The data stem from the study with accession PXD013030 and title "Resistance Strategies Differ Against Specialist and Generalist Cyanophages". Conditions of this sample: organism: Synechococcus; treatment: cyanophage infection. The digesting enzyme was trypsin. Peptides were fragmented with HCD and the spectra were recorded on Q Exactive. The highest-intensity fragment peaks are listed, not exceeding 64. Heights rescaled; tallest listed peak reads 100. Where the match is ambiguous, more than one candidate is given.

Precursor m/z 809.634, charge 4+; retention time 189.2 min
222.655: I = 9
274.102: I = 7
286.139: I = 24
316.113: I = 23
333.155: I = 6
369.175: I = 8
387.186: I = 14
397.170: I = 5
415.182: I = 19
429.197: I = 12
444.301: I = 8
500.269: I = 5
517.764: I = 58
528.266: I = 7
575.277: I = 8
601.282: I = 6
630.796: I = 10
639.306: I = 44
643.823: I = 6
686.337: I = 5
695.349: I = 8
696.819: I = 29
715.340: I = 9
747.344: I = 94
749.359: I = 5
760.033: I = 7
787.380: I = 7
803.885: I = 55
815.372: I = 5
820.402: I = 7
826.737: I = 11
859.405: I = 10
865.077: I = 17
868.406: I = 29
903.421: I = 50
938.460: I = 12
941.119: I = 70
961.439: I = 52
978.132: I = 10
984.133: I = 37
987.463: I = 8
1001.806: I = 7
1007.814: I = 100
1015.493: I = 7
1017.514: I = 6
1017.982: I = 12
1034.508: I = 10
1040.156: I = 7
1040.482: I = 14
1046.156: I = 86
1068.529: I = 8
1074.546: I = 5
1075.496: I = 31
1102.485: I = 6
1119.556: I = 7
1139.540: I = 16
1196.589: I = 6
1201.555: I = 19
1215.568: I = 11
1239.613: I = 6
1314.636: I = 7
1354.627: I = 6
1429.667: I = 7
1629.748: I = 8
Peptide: VDAELDDSLKDIDAEITDQDGTTESDRLR
Probability: 0.99
Calculated mass: 3234.5012 Da
Matched intensity: 86%
Cleavages seen: 20 of 28
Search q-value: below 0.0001
Observed mass: 3234.507 Da
Order not fixed by the main ion series: S8-L9, G21-D26, R27-R29
Fragment annotation: 222.66 y3^2 | 274.10 internal DGT | 286.14 b3 | 316.11 internal DAE | 387.19 a4 | 397.17 b4-18 | 415.18 b4 | 429.20 internal DAEL | 444.30 y3 | 500.27 a5 | 517.76 y9^2 | 528.27 b5 | 575.28 y10^2 | 601.28 b11^2 | 630.80 y11-17^2 | 639.31 y11^2 | 696.82 y12^2 | 715.34 b13^2 | 747.34 y13^2 | 760.03 y20^3 | 803.89 y14^2 | 815.37 b15^2 | 826.74 y22^3 | 859.41 y15-18^2 | 865.08 y23^3 | 868.41 y15^2 | 903.42 y24^3 | 941.12 y25^3 | 961.44 y17^2 | 984.13 y26^3 | 1007.81 y27^3 | 1017.98 y18^2 | 1046.16 y28^3 | 1068.53 b10-18 | 1075.50 y19^2 | 1139.54 y20^2 | 1201.56 b11 | 1314.64 b12 | 1354.63 y24^2 | 1429.67 b13 | 1629.75 b15